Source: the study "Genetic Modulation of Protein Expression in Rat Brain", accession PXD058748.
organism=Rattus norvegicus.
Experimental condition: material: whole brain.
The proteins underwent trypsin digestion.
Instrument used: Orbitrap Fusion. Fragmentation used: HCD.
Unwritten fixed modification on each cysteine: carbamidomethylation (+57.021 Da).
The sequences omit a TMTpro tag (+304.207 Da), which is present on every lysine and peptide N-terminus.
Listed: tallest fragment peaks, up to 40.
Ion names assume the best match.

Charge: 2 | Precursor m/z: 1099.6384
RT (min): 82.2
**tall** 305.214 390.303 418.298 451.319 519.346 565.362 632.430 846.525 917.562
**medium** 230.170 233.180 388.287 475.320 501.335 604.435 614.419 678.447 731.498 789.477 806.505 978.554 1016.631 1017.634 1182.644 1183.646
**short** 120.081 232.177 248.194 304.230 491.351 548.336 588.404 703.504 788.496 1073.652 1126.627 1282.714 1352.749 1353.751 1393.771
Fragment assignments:
ion	m/z
y1	451.319
y2	565.362
y3	678.447
y4	806.505
y6	978.554
y8	1182.644
y10	1352.749
b1	418.298
b2	519.346
b3	632.430
b4	731.498
b5	846.525
b6	917.562
b7	1016.631
b8	1073.652
y2-NH3	548.336
y4-H2O	788.496
y4-NH3	789.477
b2-H2O	501.335
b3-H2O	614.419
a1	390.303
a2	491.351
a3	604.435
a4	703.504
imm. F	120.081
cleaved tag	305.214
b7 13C	1017.634
y8 13C	1183.646
Match: LTIVDAVGFGDQINK (confidence 99%)
PTMs: only the fixed ones
Formula: C87[13C]14H166N20[15N]4O29
Monoisotopic mass: 2197.2604 Da
Bond coverage: 13 of 14
Species: Rattus norvegicus